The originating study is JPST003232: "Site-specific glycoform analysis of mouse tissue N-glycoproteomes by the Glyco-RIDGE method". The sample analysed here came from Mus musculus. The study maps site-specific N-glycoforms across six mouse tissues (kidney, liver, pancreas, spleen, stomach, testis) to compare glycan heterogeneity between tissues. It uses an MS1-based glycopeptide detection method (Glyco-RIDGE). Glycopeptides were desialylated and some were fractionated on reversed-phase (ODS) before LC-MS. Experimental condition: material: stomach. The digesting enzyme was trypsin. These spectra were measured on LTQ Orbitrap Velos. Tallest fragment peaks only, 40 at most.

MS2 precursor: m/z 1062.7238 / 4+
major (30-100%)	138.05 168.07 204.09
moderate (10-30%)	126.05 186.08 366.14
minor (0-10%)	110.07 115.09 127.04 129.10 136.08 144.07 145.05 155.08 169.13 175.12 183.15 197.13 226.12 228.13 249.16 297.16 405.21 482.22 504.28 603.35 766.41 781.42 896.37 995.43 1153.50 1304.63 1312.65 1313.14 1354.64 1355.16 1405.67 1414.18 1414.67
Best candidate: YIQVVYLHNNN(+1622.58)ISAVGQNDFC(+57.02)R as its M+1 isotope
Conf.: 0.90
Modified residues: an N-glycan of composition HexNAc4Hex5 on N11 and carbamidomethylation on C21
Theoretical neutral mass: 4245.8418 Da
Bonds covered: 9 of 21
Protein match: Decorin (Dcn, P28654)
Taxon: Mus musculus
Stretches of unproven order: Y1-Q3, L7-I12, S13-A14, G16-D19, F20-C21
Explained peaks: 175.12: y1 +R, 482.22: y3 +FC(+57.02), 896.37: y7, 995.43: y8 +V, 1153.50: y10 +SA, 405.21: b3 +YIQ, 504.28: b4 +V, 603.35: b5 +V, 766.41: b6 +Y, 249.16: a2, 138.05: ox HexNAc fragment, 144.07: ox HexNAc fragment, 168.07: ox HexNAc-2H2O, 186.08: ox HexNAc-H2O, 204.09: ox HexNAc, 366.14: ox HexHexNAc, 1312.65: Y0^2, 1414.18: Y1^2, 228.13: QV internal, 110.07: imm. H, 136.08: imm. Y, 1414.67: Y1^2 M+1